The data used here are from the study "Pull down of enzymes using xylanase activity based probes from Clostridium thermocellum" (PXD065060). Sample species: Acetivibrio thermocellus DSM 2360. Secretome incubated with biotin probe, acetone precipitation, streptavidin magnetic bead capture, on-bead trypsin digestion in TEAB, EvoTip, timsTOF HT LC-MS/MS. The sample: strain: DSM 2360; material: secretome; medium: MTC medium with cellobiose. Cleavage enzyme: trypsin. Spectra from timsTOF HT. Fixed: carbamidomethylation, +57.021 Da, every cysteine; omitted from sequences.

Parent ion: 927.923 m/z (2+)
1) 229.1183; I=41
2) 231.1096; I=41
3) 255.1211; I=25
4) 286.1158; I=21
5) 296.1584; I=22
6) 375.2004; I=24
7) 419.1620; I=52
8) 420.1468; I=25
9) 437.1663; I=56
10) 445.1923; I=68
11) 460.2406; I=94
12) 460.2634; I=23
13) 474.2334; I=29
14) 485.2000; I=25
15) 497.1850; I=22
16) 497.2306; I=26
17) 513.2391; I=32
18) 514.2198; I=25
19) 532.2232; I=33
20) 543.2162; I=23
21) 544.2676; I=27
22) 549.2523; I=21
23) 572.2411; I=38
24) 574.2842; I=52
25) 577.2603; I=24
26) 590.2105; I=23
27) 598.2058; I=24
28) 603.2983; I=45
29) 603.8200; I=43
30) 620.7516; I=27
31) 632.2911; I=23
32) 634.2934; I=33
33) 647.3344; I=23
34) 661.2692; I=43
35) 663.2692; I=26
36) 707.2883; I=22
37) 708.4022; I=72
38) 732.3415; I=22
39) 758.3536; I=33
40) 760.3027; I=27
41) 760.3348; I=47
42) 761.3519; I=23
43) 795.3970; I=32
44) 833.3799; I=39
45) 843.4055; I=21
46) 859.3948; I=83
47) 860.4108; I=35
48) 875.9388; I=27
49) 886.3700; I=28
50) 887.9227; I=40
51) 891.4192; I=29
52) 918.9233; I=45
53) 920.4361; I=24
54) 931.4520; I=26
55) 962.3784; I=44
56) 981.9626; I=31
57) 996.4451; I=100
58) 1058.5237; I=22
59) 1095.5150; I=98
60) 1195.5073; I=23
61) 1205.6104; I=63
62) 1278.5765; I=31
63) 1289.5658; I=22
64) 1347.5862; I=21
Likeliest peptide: DLDTSEVVYCVNPESK
Certainty: 99%
Modified residues: only the fixed ones
Formula: C78H123N19O31S
Monoisotopic mass: 1853.8353 Da
Share of listed intensity explained: 31%
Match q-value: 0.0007
Source protein: Uncharacterized protein (Cthe_1521, A3DFM0)
Residues: 121-136
Precursor neutral mass: 1853.831 Da
Matched peaks: {"b2": 229.1183, "b4": 445.1923, "y4": 460.2406, "b5-H2O": 514.2198, "b5": 532.2232, "y5": 574.2842, "b6": 661.2692, "a7": 732.3415, "b7": 760.3348, "y7": 833.3799, "precursor-H2O(2+)": 918.9233, "y8": 996.4451, "y9": 1095.5150}